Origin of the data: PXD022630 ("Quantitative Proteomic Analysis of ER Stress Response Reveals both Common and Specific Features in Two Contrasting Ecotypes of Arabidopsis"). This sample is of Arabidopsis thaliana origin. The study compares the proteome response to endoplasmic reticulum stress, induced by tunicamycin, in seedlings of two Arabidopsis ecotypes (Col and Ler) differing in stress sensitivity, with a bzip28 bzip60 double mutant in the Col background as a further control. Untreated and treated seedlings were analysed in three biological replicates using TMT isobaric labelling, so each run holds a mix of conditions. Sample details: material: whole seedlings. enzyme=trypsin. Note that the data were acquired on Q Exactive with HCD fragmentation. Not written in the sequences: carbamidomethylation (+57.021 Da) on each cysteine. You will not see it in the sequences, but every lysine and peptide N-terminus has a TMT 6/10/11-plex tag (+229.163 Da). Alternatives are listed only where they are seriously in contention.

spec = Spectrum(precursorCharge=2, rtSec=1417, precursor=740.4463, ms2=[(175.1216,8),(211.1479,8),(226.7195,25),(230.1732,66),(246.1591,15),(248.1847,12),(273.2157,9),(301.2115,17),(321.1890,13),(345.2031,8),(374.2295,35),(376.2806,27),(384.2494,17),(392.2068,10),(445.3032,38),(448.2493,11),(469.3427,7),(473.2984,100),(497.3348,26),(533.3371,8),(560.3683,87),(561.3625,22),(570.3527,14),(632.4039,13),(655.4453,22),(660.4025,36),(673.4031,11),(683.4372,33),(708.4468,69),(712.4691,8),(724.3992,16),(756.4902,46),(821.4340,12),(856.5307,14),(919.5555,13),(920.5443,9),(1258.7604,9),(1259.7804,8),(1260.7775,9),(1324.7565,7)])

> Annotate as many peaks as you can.
376.2806 y1; 560.3683 y3; 756.4902 y5; 919.5555 y6; 301.2115 b1; 448.2493 b2; 724.3992 b4; 445.3032 y2-H2O; 384.2494 b2-CH4SO; 497.3348 b3-CH4SO; 660.4025 b4-CH4SO; 856.5307 b6-CH4SO; 273.2157 a1; 533.3371 a3; 708.4468 precursor-CH4SO++; 230.1732 tag ion; 561.3625 y3 13C; 920.5443 y6 13C

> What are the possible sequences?
AM[Oxidation]LYPVPSK, 0.99

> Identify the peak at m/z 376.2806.
At m/z 376.2806: y1, corresponding to the last residue (K), charge 1+.

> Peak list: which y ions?
y1, y3, y5 and y6.

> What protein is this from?
Eukaryotic translation initiation factor 3 subunit A (TIF3A1, Q9LD55), residues 534 to 542 (not unique: other genes encoding it, 3).

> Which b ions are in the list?
b1, b2 and b4.